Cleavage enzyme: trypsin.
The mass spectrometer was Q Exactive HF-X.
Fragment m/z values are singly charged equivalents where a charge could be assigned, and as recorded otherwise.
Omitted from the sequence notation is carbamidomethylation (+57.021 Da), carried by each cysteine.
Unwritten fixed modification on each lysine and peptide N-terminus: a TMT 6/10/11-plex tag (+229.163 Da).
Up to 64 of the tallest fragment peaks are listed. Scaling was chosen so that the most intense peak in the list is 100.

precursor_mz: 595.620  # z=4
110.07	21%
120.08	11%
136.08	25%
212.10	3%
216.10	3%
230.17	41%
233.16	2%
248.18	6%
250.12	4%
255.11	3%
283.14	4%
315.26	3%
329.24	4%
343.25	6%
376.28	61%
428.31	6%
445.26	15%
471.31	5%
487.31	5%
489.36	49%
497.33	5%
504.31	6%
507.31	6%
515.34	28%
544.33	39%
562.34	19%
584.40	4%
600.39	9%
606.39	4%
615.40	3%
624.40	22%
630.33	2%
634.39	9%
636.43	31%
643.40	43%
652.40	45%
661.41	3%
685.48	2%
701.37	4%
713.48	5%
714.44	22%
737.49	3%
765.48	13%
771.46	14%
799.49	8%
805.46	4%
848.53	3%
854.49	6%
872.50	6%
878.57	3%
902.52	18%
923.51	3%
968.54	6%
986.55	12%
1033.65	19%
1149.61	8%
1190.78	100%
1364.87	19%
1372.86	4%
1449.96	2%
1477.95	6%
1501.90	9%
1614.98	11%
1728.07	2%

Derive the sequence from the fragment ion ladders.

For the precursor at m/z 595.620 in charge state 4+, the neutral mass is 2378.451 Da.

Reading the y ions from the C-terminus, with water plus a proton (19.018) as the start:
y1 376.28: +357.26 = K(+229.16)
y ion 562.34: +186.06 = possibly W, or A + D, or E + G
y ion 661.41: +99.07 = V
y ion 805.46: +144.05 = possibly G + S
y ion 902.52: +97.06 = P
y ion 1372.86: +470.34 = possibly K(+229.16) + L/I
y ion 1501.90: +129.04 = E
y ion 1614.98: +113.08 = L/I
y ion 1728.07: +113.09 = L/I
The whole peptide (MH+) lies 651.39 above the last y ion, matching a gap, not read here

Series: b; read from: N-terminus; start: a proton (1.007):
b1 329.24: +328.23 = V with the terminal +229.16
b2 428.31: +99.07 = V
b3 515.34: +87.03 = S
b4 652.40: +137.06 = H
b5 765.48: +113.08 = L/I
b6 878.57: +113.09 = L/I
b8 1364.87: +486.30 = possibly E + K(+229.16)
b9 1477.95: +113.08 = L/I

From b 1364.87, y 1372.86 and the neutral mass: 357.26 = K(+229.16)

Putting the steps together: VVSHLLEKLP{144.05}V{186.06}K. This is not a full sequence. L is written for L/I.

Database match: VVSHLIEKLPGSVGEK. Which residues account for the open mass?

GS accounts for the 144.05 gap (calc. 144.053).
GE accounts for the 186.06 gap (calc. 186.064).
Total: 2378.451 Da calculated, 2378.451 Da from the precursor.

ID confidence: near certain, 99%
Ion assignments:
110.07: immonium H
230.17: tag ion
329.24: b1
376.28: y1
428.31: b2
487.31: y2-H2O
497.33: b3-H2O
504.31: b7²⁺
515.34: b3
544.33: y3-H2O
562.34: y3
600.39: internal IEK
624.40: a4
634.39: b4-H2O
643.40: y4-H2O
652.40: b4
661.41: y4
713.48: internal LIEK
737.49: a5
765.48: b5
805.46: y6
878.57: b6
902.52: y7
1364.87: b8
1372.86: y9
1449.96: a9
1477.95: b9
1501.90: y10
1614.98: y11
1728.07: y12